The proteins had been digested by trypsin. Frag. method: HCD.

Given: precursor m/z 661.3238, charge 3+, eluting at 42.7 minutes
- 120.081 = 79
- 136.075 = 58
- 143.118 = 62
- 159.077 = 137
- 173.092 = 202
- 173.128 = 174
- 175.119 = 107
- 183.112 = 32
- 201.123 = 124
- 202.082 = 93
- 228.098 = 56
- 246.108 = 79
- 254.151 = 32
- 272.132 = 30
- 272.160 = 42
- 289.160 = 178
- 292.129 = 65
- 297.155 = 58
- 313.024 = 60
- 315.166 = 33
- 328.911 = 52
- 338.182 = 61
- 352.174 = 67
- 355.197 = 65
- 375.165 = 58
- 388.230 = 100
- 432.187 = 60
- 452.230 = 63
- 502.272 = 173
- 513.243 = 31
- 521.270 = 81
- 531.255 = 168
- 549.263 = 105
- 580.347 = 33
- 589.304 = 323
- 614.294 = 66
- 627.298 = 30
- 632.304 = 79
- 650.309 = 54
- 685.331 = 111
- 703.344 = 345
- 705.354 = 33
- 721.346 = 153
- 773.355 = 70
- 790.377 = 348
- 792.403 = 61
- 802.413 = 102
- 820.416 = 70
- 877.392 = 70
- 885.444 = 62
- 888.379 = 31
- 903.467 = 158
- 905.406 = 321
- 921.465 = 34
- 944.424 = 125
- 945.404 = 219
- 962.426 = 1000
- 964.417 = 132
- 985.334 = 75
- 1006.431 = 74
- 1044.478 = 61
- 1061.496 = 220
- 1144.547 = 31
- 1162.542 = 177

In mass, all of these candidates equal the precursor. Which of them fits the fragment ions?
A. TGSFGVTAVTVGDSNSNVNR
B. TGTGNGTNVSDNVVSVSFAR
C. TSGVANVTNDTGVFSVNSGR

TGSFGVTAVTVGDSNSNVNR, option A. Matched b and y fragment ions: 20 for A, 2 for B and 2 for C.

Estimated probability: 0.99
Identified fragments:
| m/z | ion |
|---|---|
| 120.081 | immonium F |
| 159.077 | b2 |
| 173.092 | internal TA |
| 173.128 | internal VT-CO |
| 175.119 | y1 |
| 183.112 | internal VT-H2O |
| 201.123 | internal VT |
| 202.082 | internal SN |
| 228.098 | b3-H2O |
| 246.108 | b3 |
| 254.151 | internal VTA-H2O |
| 272.132 | y2-NH3 |
| 272.160 | internal VTA |
| 289.160 | y2 |
| 292.129 | internal GSF |
| 352.174 | y6^2+ |
| 375.165 | b4-H2O |
| 388.230 | y3 |
| 432.187 | b5-H2O |
| 502.272 | y4 |
| 521.270 | a6 |
| 531.255 | y10^2+ |
| 549.263 | b6 |
| 589.304 | y5 |
| 632.304 | b7-H2O |
| 650.309 | b7 |
| 685.331 | y6-H2O |
| 703.344 | y6 |
| 721.346 | b8 |
| 773.355 | y7-NH3 |
| 790.377 | y7 |
| 802.413 | b9-H2O |
| 820.416 | b9 |
| 888.379 | y8-NH3 |
| 903.467 | b10-H2O |
| 905.406 | y8 |
| 921.465 | b10 |
| 944.424 | y9-H2O |
| 945.404 | y9-NH3 |
| 962.426 | y9 |
| 1044.478 | y10-NH3 |
| 1061.496 | y10 |
| 1144.547 | y11-H2O |
| 1162.542 | y11 |